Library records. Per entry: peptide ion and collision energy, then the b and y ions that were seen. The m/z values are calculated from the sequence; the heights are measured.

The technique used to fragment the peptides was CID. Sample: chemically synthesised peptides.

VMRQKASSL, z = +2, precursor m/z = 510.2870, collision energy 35
219.1339 [35] <y2>
231.1162 [9] <b2>
306.1660 [15] <y3>
322.1891 [3] <b5²⁺>
357.7076 [32] <b6²⁺>
377.2031 [12] <y4>
387.2173 [38] <b3>
395.2325 [18] <y7²⁺>
401.2236 [74] <b7²⁺>
444.7396 [100] <b8²⁺>
460.7527 [44] <y8²⁺>
505.2980 [6] <y5>
515.2759 [12] <b4>
633.3566 [9] <y6>
643.3708 [94] <b5>
714.4080 [97] <b6>
789.4577 [35] <y7>
801.4399 [26] <b7>
920.4982 [3] <y8>

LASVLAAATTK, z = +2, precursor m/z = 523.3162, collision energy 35
185.1284 [19] <b2>
248.1605 [6] <y2>
272.1605 [6] <b3>
349.2082 [28] <y3>
371.2289 [17] <b4>
420.2453 [36] <y4>
431.2556 [9] <y9²⁺>
466.7742 [32] <y10²⁺>
484.3130 [30] <b5>
491.2824 [45] <y5>
555.3501 [19] <b6>
562.3195 [87] <y6>
626.3872 [19] <b7>
675.4036 [100] <y7>
697.4243 [15] <b8>
774.4720 [17] <y8>
798.4720 [4] <b9>
861.5040 [96] <y9>
932.5411 [6] <y10>

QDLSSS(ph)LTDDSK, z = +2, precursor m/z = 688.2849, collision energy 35
234.1448 [7] <y2>
244.0928 [6] <b2>
339.6689 [7] <y6²⁺>
349.1718 [7] <y3>
357.1768 [6] <b3>
444.2089 [4] <b4>
464.1987 [13] <y4>
466.6841 [5] <y8²⁺>
510.2001 [5] <y9²⁺>
531.2409 [4] <b5>
565.2464 [24] <y5>
566.7421 [11] <y10²⁺>
624.2556 [100] <y11²⁺>
678.3304 [7] <y6>
811.3234 [2] <b7>
845.3288 [12] <y7>
912.3710 [2] <b8>
932.3608 [10] <y8>
1019.3929 [15] <y9>
1027.3979 [3] <b9>
1132.4769 [6] <y10>
1142.4249 [5] <b10>
1229.4569 [3] <b11>
1247.5039 [1] <y11>

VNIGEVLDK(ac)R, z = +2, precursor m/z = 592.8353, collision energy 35
175.1190 [2] <y1>
214.1186 [30] <b2>
327.2027 [17] <b3>
345.2245 [20] <y2>
384.2242 [5] <b4>
460.2514 [60] <y3>
486.2797 [40] <y8²⁺>
513.2667 [22] <b5>
543.3011 [9] <y9²⁺>
573.3355 [81] <y4>
612.3351 [22] <b6>
672.4039 [58] <y5>
725.4192 [23] <b7>
801.4465 [21] <y6>
840.4462 [15] <b8>
858.4680 [100] <y7>
971.5520 [39] <y8>
1010.5517 [6] <b9>
1085.5950 [1] <y9>

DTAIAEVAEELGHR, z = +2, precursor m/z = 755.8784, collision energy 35
288.1190 [11] <b3>
312.1779 [7] <y2>
369.1993 [22] <y3>
401.2031 [12] <b4>
455.7407 [3] <y8²⁺>
472.2402 [10] <b5>
482.2834 [24] <y4>
520.2620 [3] <y9²⁺>
555.7805 [21] <y10²⁺>
601.2828 [18] <b6>
611.3260 [27] <y5>
612.3226 [34] <y11²⁺>
647.8411 [22] <y12²⁺>
698.3650 [18] <y13²⁺>
700.3512 [21] <b7>
740.3686 [31] <y6>
771.3883 [8] <b8>
811.4057 [100] <y7>
900.4309 [7] <b9>
910.4741 [58] <y8>
1029.4735 [12] <b10>
1039.5167 [58] <y9>
1110.5538 [98] <y10>
1142.5576 [6] <b11>
1199.5790 [4] <b12>
1223.6378 [6] <y11>
1294.6750 [2] <y12>
1336.6379 [9] <b13>

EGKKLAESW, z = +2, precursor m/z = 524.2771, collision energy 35
187.0713 [6] <b2>
205.0972 [79] <y1>
278.6763 [2] <b5²⁺>
292.1292 [100] <y2>
314.1949 [5] <b6²⁺>
315.1663 [4] <b3>
367.1976 [3] <y6²⁺>
378.7162 [6] <b7²⁺>
421.1718 [8] <y3>
422.2322 [25] <b8²⁺>
431.2451 [22] <y7²⁺>
443.2613 [7] <b4>
459.7558 [89] <y8²⁺>
492.2089 [44] <y4>
556.3453 [9] <b5>
605.2930 [11] <y5>
627.3824 [13] <b6>
733.3879 [30] <y6>
756.4250 [33] <b7>
843.4570 [35] <b8>
861.4828 [8] <y7>
918.5043 [3] <y8>

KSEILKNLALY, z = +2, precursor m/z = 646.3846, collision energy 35
216.1343 [2] <b2>
295.1652 [16] <y2>
345.1768 [4] <b3>
366.2024 [1] <y3>
407.2451 [1] <b7²⁺>
458.2609 [16] <b4>
463.7871 [7] <b8²⁺>
499.3057 [16] <b9²⁺>
538.8212 [3] <y9²⁺>
555.8477 [100] <b10²⁺>
571.3450 [45] <b5>
582.3372 [1] <y10²⁺>
593.3293 [1] <y5>
699.4399 [12] <b6>
721.4243 [14] <y6>
813.4828 [4] <b7>
834.5084 [12] <y7>
926.5670 [13] <b8>
947.5924 [6] <y8>
997.6041 [38] <b9>
1076.6350 [5] <y9>
1110.6881 [6] <b10>
1163.6670 [19] <y10>

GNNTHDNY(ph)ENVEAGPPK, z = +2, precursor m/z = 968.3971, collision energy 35
341.2183 [44] <y3>
387.1623 [4] <b4>
398.2398 [48] <y4>
406.2191 [2] <y8²⁺>
469.2769 [62] <y5>
470.7404 [19] <y9²⁺>
524.2212 [30] <b5>
563.1853 [8] <b9²⁺>
592.2552 [5] <y10²⁺>
598.3195 [56] <y6>
620.2067 [6] <b10²⁺>
639.2481 [29] <b6>
649.2767 [2] <y11²⁺>
697.3879 [28] <y7>
734.2623 [5] <b12²⁺>
753.2911 [11] <b7>
769.7808 [3] <b13²⁺>
775.3196 [100] <y13²⁺>
798.2916 [2] <b14²⁺>
811.4308 [34] <y8>
825.8434 [33] <y14²⁺>
846.8179 [8] <b15²⁺>
882.8649 [46] <y15²⁺>
895.3443 [8] <b16²⁺>
939.8864 [3] <y16²⁺>
940.4734 [18] <y9>
996.3207 [8] <b8>
1125.3633 [20] <b9>
1183.5031 [21] <y10>
1239.4062 [8] <b10>
1297.5460 [61] <y11>
1338.4746 [40] <b11>
1412.5730 [69] <y12>
1467.5172 [55] <b12>
1538.5543 [31] <b13>
1549.6318 [15] <y13>
1595.5758 [53] <b14>
1650.6796 [1] <y14>
1692.6285 [5] <b15>

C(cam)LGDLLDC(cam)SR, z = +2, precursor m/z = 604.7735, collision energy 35
262.1510 [4] <y2>
274.1220 [18] <b2>
331.1435 [9] <b3>
422.1816 [15] <y3>
446.1704 [19] <b4>
468.2162 [2] <y8²⁺>
524.7582 [2] <y9²⁺>
537.2086 [51] <y4>
559.2545 [21] <b5>
650.2927 [52] <y5>
672.3385 [19] <b6>
763.3767 [26] <y6>
787.3655 [9] <b7>
878.4036 [14] <y7>
935.4251 [100] <y8>
947.3961 [3] <b8>
1034.4281 [2] <b9>
1048.5092 [2] <y9>

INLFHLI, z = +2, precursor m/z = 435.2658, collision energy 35
132.1019 [3] <y1>
228.1343 [61] <b2>
245.1860 [4] <y2>
313.1765 [7] <b5²⁺>
321.7023 [9] <y5²⁺>
341.2183 [24] <b3>
369.7185 [20] <b6²⁺>
378.7238 [13] <y6²⁺>
382.2449 [18] <y3>
488.2867 [1] <b4>
529.3133 [55] <y4>
625.3456 [5] <b5>
642.3973 [100] <y5>
738.4297 [20] <b6>
756.4403 [20] <y6>

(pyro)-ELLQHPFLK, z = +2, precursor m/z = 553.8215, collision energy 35
225.1234 [2] <b2>
260.1969 [9] <y2>
338.2074 [14] <b3>
385.2214 [4] <y6²⁺>
407.2653 [15] <y3>
424.2267 [9] <b7²⁺>
441.7634 [23] <y7²⁺>
466.2660 [7] <b4>
480.7687 [3] <b8²⁺>
498.3055 [3] <y8²⁺>
504.3181 [100] <y4>
603.3250 [47] <b5>
641.3770 [57] <y5>
700.3777 [2] <b6>
769.4355 [13] <y6>
847.4461 [14] <b7>
882.5196 [1] <y7>
960.5302 [31] <b8>